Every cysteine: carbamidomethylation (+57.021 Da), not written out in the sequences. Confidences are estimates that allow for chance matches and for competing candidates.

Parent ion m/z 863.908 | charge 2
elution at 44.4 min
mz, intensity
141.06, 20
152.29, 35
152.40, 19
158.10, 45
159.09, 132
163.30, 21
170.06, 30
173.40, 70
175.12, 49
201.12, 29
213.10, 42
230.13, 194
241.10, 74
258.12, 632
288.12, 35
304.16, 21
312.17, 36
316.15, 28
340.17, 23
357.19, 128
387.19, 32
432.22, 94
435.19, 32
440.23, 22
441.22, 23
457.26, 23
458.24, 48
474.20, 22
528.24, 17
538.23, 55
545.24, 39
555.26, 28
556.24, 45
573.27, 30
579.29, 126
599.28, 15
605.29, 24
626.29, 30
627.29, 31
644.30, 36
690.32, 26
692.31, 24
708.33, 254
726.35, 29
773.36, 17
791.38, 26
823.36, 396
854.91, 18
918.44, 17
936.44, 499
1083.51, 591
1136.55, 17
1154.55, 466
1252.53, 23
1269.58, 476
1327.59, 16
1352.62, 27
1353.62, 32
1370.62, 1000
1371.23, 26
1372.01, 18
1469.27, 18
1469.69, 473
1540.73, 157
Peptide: WAVTDAFLDEFGAER - confident
Formula: C79H111N19O25; Share of listed intensity explained: 88%; Bonds covered: 14 of 14; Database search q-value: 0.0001; Taxon: Ferrimicrobium acidiphilum; Order not shown by the fragments: none
Peak annotations: Imm-W 159.09, y1 175.12, VT internal 201.12, a2 230.13, b2 258.12, TDA internal 288.12, y2 304.16, VTD internal 316.15, b3 357.19, AVTD internal 387.19, y4 432.22, TDAF internal 435.19, b4-18 440.23, b4 458.24, b5-18 555.26, b5 573.27, y5 579.29, b6-18 626.29, b6 644.30, y6-18 690.32, y6 708.33, y13-18(2+) 726.35, b7-18 773.36, b7 791.38, y7 823.36, y8-18 918.44, y8 936.44, y9 1083.51, y10-18 1136.55, y10 1154.55, y11 1269.58, b12 1352.62, b12+i 1353.62, y12 1370.62, y13 1469.69, y14 1540.73

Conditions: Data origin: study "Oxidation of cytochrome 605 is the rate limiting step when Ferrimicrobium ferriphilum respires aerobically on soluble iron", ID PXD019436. In terms of species, the sample is from Ferrimicrobium acidiphilum DSM 19497. The sample: run type: fraction series; strain: DSM 19497; material: cells; fraction: basic reverse phase fraction 11. Digestion of the proteins employed trypsin. Mass spectrometer: Orbitrap Fusion. Fragmentation method: HCD.